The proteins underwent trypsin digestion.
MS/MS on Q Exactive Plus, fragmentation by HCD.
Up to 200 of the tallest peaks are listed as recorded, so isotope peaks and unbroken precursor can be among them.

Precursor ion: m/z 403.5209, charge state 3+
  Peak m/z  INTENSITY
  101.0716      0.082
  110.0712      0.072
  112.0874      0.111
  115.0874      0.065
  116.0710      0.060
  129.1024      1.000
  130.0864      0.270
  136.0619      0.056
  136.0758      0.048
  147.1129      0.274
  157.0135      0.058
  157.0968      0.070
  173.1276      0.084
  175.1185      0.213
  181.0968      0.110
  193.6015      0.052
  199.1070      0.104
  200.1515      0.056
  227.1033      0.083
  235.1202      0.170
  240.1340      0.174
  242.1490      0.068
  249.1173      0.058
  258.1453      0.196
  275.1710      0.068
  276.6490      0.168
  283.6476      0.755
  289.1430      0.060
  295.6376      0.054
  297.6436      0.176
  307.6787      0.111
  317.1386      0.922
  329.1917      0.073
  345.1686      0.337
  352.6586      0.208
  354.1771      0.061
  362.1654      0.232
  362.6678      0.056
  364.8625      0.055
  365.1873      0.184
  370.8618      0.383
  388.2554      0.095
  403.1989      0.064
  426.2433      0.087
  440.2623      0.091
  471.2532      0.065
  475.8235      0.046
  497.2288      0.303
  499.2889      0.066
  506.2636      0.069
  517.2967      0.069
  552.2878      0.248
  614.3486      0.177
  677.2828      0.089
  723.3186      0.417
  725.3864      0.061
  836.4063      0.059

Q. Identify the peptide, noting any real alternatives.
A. RC(cam)PT(ph)PEIQK (99%)

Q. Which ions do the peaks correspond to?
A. [(101.0716, "imm Q"), (112.0874, "imm R-NH3"), (129.1024, "y1-H2O"), (130.0864, "y1-NH3"), (147.1129, "y1"), (199.1070, "internal PE-CO"), (227.1033, "internal PE"), (242.1490, "internal IQ"), (249.1173, "b4-H3PO4^2"), (258.1453, "y2-NH3"), (275.1710, "y2"), (289.1430, "a2"), (297.6436, "b5-H3PO4^2"), (307.6787, "y5^2"), (317.1386, "b2"), (362.1654, "b6-H3PO4^2"), (362.6678, "b6-H3PO4^2 13C"), (370.8618, "parent-H3PO4^3"), (388.2554, "y3"), (497.2288, "b4-H3PO4"), (499.2889, "y4-H2O"), (517.2967, "y4"), (614.3486, "y5"), (723.3186, "b6-H3PO4"), (836.4063, "b7-H3PO4")]

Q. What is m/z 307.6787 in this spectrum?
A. m/z 307.6787 is labelled y5^2, which refers to the last 5 residues (PEIQK), charge 2+.

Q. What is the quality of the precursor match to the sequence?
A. Theoretical m/z 403.5213; mass error -1.0 ppm.

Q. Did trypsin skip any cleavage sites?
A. n = 1; after R1.